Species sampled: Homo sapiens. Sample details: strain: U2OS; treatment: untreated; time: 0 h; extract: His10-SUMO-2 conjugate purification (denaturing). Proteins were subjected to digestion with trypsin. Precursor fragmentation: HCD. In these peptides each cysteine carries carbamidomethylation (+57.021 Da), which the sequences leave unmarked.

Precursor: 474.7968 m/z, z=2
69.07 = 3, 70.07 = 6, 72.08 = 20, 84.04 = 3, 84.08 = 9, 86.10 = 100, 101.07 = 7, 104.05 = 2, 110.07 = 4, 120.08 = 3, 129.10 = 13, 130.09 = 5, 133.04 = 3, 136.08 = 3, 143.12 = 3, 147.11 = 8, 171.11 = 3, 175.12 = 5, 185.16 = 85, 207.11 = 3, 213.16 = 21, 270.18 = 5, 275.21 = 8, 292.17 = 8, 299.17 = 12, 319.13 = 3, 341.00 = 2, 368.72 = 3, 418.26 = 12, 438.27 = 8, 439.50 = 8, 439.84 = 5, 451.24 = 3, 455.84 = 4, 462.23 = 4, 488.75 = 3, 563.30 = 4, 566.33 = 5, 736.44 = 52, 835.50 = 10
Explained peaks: 147.11 = y1, 275.21 = y2, 438.27 = y3, 566.33 = y4, 736.44 = y6, 368.72 = y6^2, 835.50 = y7, 418.26 = y7^2, 213.16 = b2, 270.18 = b3, 129.10 = y1-18, 130.09 = y1-17, 185.16 = a2, 143.12 = int GL-28, 171.11 = int GL, 292.17 = int YK, 299.17 = int GLQ, 462.23 = int GLQY, 72.08 = imm V, 84.04 = imm Q-17, 84.08 = imm K-17, 86.10 = imm L/I, 101.07 = imm Q, 136.08 = imm Y
Ranked matches:
- IVGLQYKK - confident, 99%
Elemental formula: C45H77N11O11 | Calculated mass: 947.5804 Da | Precursor error: -1.4 ppm | Explained intensity: 87% | Bonds covered: 7 of 7 | Stretches of unproven order: none